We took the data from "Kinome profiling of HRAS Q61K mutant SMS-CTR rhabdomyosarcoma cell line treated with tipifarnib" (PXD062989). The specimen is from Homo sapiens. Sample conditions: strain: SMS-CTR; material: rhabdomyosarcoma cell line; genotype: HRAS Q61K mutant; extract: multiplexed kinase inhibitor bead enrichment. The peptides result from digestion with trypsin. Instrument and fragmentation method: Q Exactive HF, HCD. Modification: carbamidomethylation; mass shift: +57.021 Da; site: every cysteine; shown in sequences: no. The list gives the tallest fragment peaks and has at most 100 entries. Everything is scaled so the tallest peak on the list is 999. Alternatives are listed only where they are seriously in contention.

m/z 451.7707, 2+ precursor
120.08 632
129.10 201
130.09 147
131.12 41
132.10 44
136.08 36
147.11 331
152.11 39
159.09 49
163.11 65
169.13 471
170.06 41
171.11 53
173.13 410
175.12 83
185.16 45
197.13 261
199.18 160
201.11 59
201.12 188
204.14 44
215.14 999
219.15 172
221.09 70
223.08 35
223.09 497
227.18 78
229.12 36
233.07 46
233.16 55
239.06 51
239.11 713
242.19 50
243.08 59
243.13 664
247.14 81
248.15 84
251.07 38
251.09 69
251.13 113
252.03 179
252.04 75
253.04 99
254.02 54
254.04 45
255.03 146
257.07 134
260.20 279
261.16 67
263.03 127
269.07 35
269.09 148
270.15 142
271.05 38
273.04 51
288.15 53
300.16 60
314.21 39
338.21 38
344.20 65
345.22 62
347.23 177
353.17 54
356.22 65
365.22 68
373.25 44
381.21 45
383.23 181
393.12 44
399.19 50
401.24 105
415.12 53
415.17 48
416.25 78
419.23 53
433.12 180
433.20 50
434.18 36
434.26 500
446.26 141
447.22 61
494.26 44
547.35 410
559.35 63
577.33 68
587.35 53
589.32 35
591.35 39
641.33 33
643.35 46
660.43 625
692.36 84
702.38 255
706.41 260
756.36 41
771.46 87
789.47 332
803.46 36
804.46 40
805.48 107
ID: VPFLDALK [highly likely]
Modified residues: none | Chemical formula: C44H71N9O11 | Calculated mass: 901.5273 Da | Error: -0.5 ppm | Intensity explained: 22% | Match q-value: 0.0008 | Precursor neutral mass: 901.527 Da | Peptide ends: one end was not made by the enzyme | Stretches of unproven order: D5-A6
Identified fragments: 120.08 (imm(F)), 129.10 (y1-H2O), 130.09 (y1-NH3), 147.11 (y1), 169.13 (a2), 197.13 (b2), 242.19 (y2-H2O), 260.20 (y2), 314.21 (y3-NH3), 344.20 (b3), 446.26 (y4), 559.35 (y5), 643.35 (b6), 706.41 (y6), 803.46 (y7)